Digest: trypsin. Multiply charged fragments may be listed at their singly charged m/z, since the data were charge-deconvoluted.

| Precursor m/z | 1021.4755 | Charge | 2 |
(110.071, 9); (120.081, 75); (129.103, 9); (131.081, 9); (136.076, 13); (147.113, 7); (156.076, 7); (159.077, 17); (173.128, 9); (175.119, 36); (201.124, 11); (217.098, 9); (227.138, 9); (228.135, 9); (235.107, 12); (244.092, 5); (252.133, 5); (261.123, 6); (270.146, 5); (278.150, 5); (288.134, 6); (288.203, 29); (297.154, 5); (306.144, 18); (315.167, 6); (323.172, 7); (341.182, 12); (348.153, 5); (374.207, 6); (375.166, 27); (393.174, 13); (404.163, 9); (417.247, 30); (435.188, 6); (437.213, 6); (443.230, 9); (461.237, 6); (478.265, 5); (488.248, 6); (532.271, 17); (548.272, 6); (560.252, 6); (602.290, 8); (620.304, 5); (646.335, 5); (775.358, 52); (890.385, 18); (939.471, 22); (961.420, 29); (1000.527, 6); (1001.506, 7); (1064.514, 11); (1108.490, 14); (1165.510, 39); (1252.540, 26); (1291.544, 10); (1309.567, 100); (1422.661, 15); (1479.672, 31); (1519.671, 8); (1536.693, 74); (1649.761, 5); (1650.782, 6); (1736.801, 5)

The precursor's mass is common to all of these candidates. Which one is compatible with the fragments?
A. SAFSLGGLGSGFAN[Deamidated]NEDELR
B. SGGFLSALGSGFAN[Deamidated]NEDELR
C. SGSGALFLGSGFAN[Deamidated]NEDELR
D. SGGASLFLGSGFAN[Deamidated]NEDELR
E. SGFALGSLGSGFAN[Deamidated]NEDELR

Option A: SAFSLGGLGSGFAN[Deamidated]NEDELR.

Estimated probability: 98%
Explained peaks:
y12: 1309.567
imm F: 120.081
y15: 1536.693
y6: 775.358
y10: 1165.510
y1: 175.119
y14: 1479.672
y3: 417.247
y8: 961.420
y2: 288.203
b4-H2O: 375.166
y11: 1252.540
b3: 306.144
y7: 890.385
b2: 159.077
y4: 532.271
y13: 1422.661
y9: 1108.490
b4: 393.174
internal-FS: 235.107
internal-SL: 201.124
y12-H2O: 1291.544
internal-SL-CO: 173.128
internal-LGG: 228.135
internal-FS-H2O: 217.098
a2: 131.081
b7-H2O: 602.290
y15-NH3: 1519.671
b3-H2O: 288.134
b5-H2O: 488.248
internal-SLGG: 315.167
a3: 278.150
b7: 620.304
internal-NE: 244.092
y17: 1736.801
y16: 1649.761